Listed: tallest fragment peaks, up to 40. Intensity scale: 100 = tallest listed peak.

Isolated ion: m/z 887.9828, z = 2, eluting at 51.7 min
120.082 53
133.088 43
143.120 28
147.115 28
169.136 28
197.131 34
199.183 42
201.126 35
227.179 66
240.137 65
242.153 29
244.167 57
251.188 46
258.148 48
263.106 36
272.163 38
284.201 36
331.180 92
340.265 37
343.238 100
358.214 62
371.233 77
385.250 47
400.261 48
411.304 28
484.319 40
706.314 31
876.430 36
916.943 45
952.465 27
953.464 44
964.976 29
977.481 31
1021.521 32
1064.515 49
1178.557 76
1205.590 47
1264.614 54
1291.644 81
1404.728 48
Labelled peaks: 147.115 is y1 +K, 876.430 is y7, 977.481 is y8 +T, 1064.515 is y9 +S, 1178.557 is y10 +N, 1291.644 is y11 +L, 1404.728 is y12 +I, 201.126 is b2 +VT, 258.148 is b3 +G, 371.233 is b4 +I, 484.319 is b5 +I, 331.180 is y2-H2O, 240.137 is b3-H2O, 343.238 is a4, 272.163 is internal-TGI, 284.201 is internal-GII, 340.265 is internal-IIL, 385.250 is internal-TGII
First choice: VTGIILNSTGLNQDW[+15.9949]K
ID confidence: 0.70
Observed mass: 1773.951 Da

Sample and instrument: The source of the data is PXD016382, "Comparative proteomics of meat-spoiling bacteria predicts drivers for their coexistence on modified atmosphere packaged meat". Digested with trypsin. Setup: Q Exactive HF-X, HCD.